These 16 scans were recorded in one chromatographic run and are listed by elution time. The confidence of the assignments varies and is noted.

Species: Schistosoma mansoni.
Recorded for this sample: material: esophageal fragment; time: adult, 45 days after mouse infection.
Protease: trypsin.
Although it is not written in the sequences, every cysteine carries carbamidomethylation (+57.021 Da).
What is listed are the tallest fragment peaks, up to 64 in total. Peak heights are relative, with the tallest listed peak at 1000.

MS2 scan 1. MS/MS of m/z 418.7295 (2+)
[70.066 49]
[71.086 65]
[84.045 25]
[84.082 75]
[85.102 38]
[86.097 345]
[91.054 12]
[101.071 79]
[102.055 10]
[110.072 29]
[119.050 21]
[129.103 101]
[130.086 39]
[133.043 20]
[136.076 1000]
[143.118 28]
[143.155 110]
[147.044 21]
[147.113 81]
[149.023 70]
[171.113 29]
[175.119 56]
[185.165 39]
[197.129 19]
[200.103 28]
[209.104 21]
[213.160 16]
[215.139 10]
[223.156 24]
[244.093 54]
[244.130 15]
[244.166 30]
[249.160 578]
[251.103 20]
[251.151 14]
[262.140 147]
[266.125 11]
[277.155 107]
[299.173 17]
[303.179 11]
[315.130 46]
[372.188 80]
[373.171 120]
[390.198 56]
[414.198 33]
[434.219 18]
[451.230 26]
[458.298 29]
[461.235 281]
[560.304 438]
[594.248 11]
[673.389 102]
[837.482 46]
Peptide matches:
  LYVAQDK, 0.45
  something else, 0.55
Peak annotations:
Imm-Q-NH3	84.045
Imm-K-NH3	84.082
Imm-L/I	86.097
Imm-Q	101.071
y1-H2O	129.103
y1-NH3	130.086
Imm-Y	136.076
int(VA-CO)	143.118
y1	147.113
int(VA)	171.113
int(AQ)	200.103
int(QD)	244.093
y2-H2O	244.130
a2	249.160
y2	262.140
b2	277.155
int(VAQ)	299.173
int(AQD)	315.130
y3-H2O	372.188
y3-NH3	373.171
y3	390.198
int(VAQD)	414.198
y4	461.235
y5	560.304

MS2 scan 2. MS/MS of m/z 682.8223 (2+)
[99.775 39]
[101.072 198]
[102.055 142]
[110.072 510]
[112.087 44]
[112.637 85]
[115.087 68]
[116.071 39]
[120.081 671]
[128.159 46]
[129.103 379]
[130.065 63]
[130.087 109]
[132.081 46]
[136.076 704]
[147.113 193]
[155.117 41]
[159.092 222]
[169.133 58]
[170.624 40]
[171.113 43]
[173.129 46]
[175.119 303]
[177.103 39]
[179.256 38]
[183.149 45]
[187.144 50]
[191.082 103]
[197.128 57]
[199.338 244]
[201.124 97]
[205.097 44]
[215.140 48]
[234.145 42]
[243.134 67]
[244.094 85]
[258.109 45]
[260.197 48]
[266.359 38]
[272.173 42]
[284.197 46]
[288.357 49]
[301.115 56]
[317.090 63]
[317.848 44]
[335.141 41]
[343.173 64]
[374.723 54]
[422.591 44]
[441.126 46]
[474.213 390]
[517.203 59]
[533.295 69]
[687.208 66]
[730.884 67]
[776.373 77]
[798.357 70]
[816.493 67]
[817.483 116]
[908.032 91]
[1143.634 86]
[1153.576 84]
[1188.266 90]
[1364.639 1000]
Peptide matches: not identified

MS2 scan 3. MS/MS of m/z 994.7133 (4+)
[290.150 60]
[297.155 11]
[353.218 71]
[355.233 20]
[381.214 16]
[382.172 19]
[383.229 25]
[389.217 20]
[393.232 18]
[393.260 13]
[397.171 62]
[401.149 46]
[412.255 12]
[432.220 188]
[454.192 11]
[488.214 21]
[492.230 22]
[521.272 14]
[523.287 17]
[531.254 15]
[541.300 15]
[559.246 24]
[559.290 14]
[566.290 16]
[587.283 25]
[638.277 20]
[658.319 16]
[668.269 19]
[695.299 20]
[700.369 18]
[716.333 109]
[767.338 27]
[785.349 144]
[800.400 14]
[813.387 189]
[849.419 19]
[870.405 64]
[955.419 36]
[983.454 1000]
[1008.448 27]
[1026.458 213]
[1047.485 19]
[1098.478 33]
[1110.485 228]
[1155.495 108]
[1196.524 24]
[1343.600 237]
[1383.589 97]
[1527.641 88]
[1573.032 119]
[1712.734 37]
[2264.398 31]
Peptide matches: unassigned

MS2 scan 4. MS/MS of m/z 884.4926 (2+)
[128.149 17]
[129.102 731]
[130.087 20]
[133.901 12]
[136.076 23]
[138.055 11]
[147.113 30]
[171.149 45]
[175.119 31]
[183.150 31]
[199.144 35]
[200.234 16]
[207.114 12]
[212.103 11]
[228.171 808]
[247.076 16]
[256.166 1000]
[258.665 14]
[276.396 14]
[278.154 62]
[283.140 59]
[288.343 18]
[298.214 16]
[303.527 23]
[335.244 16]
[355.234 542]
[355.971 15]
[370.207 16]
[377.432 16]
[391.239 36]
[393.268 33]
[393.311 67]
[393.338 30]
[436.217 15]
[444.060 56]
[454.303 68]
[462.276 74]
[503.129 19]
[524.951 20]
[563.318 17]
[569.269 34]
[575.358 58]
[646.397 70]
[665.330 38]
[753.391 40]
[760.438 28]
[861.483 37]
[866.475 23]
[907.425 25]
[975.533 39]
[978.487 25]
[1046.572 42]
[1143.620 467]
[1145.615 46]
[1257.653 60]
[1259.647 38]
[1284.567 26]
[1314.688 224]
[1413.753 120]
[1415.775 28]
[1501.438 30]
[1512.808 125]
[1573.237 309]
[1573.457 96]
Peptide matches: unassigned

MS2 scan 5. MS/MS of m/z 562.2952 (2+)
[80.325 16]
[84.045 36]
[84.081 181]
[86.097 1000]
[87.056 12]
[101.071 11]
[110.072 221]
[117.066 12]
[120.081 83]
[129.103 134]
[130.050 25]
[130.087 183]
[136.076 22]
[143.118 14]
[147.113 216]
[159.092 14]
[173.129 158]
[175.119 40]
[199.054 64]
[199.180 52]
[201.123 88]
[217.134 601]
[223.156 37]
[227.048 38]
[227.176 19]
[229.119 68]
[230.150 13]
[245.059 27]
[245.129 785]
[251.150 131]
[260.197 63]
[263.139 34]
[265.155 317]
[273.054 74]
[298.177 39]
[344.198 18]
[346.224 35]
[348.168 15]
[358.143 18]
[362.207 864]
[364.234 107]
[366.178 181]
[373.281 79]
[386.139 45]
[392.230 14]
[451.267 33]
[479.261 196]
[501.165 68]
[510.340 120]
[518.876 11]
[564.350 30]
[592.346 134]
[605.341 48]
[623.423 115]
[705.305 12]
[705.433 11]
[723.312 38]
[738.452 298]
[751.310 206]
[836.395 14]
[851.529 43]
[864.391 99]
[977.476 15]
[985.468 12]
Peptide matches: none found

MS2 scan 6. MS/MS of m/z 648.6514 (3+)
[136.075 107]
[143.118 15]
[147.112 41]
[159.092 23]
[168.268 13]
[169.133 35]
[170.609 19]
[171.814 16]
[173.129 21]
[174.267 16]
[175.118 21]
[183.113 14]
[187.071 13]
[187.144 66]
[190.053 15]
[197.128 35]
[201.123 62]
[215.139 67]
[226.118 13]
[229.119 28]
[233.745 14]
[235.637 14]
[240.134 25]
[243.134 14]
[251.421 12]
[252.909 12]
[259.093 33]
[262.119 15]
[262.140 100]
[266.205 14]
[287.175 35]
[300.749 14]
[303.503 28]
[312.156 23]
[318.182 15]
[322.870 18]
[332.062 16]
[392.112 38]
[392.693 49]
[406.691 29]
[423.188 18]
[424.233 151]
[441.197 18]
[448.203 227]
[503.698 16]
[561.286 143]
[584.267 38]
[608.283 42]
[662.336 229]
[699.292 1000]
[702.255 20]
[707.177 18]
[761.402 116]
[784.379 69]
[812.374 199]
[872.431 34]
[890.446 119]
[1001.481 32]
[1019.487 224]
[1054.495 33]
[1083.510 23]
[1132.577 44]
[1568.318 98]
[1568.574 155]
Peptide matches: not identified

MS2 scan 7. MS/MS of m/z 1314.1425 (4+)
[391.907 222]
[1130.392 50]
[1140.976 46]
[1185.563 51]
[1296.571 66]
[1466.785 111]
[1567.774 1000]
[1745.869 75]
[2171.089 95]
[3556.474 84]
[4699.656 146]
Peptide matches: unknown

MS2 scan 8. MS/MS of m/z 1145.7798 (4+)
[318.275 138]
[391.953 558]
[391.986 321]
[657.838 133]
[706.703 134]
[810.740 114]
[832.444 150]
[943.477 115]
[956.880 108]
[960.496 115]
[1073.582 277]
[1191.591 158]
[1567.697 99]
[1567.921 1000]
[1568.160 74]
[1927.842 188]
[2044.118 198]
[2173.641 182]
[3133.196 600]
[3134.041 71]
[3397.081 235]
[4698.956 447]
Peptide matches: none found

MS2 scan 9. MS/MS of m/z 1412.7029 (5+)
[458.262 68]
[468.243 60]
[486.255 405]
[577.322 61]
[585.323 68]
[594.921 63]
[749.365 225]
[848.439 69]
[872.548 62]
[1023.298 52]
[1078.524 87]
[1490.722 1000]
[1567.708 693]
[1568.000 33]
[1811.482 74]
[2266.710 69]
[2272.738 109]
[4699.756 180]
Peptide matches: no confident match

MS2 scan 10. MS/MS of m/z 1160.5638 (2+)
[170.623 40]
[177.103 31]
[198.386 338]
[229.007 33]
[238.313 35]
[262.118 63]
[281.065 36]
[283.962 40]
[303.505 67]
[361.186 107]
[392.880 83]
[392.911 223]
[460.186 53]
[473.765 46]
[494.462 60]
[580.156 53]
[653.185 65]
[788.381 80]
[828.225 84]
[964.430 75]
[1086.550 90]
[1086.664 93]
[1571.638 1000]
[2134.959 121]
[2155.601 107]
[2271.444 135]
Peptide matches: not identified

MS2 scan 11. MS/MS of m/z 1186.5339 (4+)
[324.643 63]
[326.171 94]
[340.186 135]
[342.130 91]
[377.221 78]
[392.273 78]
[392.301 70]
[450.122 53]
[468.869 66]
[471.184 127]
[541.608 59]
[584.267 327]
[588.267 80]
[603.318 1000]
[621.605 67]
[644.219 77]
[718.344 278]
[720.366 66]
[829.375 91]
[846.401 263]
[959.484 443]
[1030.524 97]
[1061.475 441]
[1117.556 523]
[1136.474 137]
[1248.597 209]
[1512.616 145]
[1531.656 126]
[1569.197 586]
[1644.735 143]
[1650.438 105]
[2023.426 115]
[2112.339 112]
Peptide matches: unknown

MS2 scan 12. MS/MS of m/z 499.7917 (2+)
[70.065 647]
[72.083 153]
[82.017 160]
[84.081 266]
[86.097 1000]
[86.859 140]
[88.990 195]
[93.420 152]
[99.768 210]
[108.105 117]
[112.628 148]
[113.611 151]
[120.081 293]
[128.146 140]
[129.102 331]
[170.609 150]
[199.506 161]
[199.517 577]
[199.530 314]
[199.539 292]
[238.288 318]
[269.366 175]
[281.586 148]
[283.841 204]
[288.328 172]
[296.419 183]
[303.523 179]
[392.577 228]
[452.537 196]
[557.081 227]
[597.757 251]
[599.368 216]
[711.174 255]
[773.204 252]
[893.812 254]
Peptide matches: unidentified

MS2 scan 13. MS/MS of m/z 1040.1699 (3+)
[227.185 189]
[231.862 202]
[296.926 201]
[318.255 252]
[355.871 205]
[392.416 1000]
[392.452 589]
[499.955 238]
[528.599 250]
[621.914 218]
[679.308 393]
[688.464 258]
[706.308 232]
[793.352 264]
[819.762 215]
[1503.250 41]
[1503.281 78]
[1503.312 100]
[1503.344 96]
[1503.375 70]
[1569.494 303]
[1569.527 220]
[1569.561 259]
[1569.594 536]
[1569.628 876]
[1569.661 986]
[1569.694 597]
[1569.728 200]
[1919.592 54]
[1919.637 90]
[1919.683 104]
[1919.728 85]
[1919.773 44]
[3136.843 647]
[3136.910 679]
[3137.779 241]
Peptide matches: unidentified

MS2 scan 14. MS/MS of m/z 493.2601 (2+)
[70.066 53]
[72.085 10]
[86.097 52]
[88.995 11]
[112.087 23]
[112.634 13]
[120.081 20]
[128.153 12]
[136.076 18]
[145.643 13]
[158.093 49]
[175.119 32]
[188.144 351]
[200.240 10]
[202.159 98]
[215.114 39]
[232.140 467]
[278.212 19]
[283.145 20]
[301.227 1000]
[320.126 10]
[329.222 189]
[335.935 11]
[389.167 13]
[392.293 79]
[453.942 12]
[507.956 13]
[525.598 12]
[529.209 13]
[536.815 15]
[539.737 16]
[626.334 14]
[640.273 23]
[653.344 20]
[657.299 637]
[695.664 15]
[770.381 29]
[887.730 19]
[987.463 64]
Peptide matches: no peptide assigned

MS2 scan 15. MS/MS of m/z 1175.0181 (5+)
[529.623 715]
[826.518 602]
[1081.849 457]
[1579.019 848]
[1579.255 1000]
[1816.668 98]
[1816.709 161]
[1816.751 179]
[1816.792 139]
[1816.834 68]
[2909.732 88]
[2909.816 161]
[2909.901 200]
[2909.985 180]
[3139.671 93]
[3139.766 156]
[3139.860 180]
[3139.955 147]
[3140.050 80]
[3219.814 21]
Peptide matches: no peptide assigned

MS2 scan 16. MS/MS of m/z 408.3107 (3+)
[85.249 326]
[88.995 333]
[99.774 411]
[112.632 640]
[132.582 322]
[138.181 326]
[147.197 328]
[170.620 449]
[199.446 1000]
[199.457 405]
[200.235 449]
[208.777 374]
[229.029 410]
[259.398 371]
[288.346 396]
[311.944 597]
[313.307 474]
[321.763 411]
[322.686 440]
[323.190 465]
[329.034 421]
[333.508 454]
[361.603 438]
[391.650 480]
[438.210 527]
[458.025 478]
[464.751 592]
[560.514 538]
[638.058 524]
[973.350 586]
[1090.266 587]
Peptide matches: no confident match